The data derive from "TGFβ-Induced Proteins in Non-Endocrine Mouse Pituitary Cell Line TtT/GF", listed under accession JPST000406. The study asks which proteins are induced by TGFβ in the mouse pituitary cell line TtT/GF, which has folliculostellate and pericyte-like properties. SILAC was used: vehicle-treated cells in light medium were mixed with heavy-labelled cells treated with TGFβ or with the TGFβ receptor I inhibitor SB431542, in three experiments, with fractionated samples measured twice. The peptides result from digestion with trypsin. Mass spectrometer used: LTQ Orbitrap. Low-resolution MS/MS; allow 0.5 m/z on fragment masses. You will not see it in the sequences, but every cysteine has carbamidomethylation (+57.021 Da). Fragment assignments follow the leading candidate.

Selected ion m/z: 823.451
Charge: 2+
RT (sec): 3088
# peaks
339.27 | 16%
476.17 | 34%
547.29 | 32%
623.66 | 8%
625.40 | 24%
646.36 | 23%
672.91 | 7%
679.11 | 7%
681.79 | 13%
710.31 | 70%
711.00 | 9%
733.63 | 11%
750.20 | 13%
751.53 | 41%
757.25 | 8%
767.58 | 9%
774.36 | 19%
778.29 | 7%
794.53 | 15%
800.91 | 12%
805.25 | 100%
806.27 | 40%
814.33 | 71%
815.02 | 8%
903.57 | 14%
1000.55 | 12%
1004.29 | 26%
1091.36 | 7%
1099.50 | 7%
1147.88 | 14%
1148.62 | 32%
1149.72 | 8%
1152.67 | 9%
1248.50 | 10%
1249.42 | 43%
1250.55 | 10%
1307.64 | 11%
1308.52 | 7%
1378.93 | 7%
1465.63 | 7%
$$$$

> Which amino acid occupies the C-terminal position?
R, that is, arginine.

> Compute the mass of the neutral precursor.
Taking the proton mass 1.00728 off the m/z and then multiplying by 2 gives 1644.887 Da.

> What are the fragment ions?
339.27: y3 +ASR[+6.0201] | 476.17: y4 +H | 547.29: y5 +A | 646.36: y6 +V | 774.36: y7 +Q | 903.57: y8 +E | 1004.29: y9 +T | 1091.36: y10 +S | 1148.62: y11 +G | 1249.42: y12 +T | 681.79: y13++ +L | 710.31: y14++ +G | 1000.55: b10 | 1099.50: b11 +V | 1307.64: b13 +AH | 1378.93: b14 +A | 1465.63: b15 +S | 733.63: b15++ | 757.25: y7-NH3 | 672.91: y13-H2O++ | 1152.67: b12-H2O | 625.40: y12++ or b7-NH3 | 814.33: prec-H2O++ | 1149.72: y11 M+1 | 1250.55: y12 M+1 | 1308.52: b13 M+1

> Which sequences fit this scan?
LLGLTGSTEQVAHASR[+6.0201] (very high)

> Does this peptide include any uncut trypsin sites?
No site was missed.

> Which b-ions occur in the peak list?
b10, b11, b13, b14 and b15.

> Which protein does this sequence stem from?
Protein SCO2 homolog, mitochondrial (Sco2, Q8VCL2), residues 177 to 192.

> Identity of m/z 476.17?
The peak at m/z 476.17 comes from y4, that is, the last 4 residues (HASR), charge 1+.